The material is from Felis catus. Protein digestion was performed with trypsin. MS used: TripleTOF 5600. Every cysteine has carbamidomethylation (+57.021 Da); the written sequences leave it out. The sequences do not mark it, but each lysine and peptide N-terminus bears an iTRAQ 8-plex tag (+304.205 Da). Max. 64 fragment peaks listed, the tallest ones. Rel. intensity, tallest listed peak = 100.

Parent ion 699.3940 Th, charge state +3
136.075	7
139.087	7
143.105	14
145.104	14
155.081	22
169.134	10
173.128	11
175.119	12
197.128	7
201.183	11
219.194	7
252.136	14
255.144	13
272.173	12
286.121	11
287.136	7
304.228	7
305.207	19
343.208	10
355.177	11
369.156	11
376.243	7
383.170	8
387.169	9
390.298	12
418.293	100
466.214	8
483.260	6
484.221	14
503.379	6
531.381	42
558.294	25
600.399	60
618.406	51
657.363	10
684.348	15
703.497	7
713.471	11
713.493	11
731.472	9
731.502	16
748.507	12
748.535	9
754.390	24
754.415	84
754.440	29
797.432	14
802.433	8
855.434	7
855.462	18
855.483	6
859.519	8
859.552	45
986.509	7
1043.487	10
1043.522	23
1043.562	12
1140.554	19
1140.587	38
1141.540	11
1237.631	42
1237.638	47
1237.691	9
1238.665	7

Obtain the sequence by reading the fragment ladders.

The neutral mass of the precursor (m/z 699.3940, 3+) is 2095.160 Da.

Take water plus a proton (19.018) as the start and read the y series from the C-terminus:
y1 175.119: +156.101 = R
y2 272.173: +97.054 = P
y3 343.208: +71.035 = A
y5 558.294: +215.086 = a mass that would fit N + T, or Q + S
y6 657.363: +99.069 = V
y7 754.415: +97.052 = P
y8 855.462: +101.047 = T
y9 986.509: +131.047 = M
y10 1043.522: +57.013 = G
y11 1140.587: +97.065 = P
y12 1237.638: +97.051 = P
From the end of the y ladder to the whole peptide (MH+): 858.53 = a gap that this step does not resolve

b ladder, starting at 1.007 for a proton, read from the N-terminus:
b1 418.293: +417.286 = L/I with the terminal +304.21
b2 531.381: +113.088 = L/I
b3 618.406: +87.025 = S
b4 731.502: +113.096 = L/I
b5 859.552: +128.050 = Q

Putting the steps together: LLSLQPPGMTPV[gap 215.086]APR. This is not a full sequence. Read L as L or I.

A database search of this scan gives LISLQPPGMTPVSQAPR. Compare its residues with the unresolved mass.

The gap of 215.086 is SQ, calculated 215.091.
Peptide mass: 2095.177 Da (calculated).

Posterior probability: 0.99
Matched peaks: internal PG (155.08), internal PV-CO (169.13), y1+ (175.12), internal PV (197.13), internal PPG (252.14), y2-NH3+ (255.14), y2+ (272.17), internal PGM (286.12), internal SQA (287.14), y3+ (343.21), internal PGMT (387.17), a1+ (390.30), b1+ (418.29), internal PPGMT (484.22), a2+ (503.38), b2+ (531.38), y5+ (558.29), b3-H2O+ (600.40), b3+ (618.41), y6+ (657.36), a4+ (703.50), b4-H2O+ (713.49), b4+ (731.50), y7+ (754.42), y8+ (855.46), b5+ (859.55), y9+ (986.51), y10+ (1043.52), y11+ (1140.59), y12+ (1237.64)